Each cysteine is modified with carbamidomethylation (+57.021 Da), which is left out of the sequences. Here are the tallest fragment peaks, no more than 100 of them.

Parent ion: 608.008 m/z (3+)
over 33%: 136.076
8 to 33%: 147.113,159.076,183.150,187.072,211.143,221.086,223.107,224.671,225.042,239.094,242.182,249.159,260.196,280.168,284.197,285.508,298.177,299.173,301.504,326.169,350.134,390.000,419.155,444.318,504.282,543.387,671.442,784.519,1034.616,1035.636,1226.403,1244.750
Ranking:
1. DAYLDPISYLQVALLK [0.99]
Formula: C86H136N18O25 | Monoisotopic mass: 1820.9924 Da | Intensity explained: 65% | Bond coverage: 10 of 15 | Protein: Phosphoenolpyruvate carboxylase (ppc, A0ABY6I6E5) | Protein positions: 859-874 | Organism: Streptomyces peucetius | Observed mass: 1821.002 Da
Peak identities:
136.076  imm(Y)
147.113  y1
159.076  a2
183.150  int(PI-CO)
187.072  b2
211.143  int(PI)
260.196  y2
284.197  int(VAL)
298.177  int(PIS)
299.173  int(QVA)
326.169  int(LDP)
350.134  b3
444.318  y4
504.282  int(YLQV)
543.387  y5
671.442  y6
784.519  y7
1034.616  y9
1244.750  y11

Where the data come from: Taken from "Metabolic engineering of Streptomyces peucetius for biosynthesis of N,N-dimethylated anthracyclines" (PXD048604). Species sampled: Streptomyces peucetius subsp. caesius. The proteins underwent trypsin digestion. Mass spectrometer: Q Exactive HF. Fragmentation method: HCD.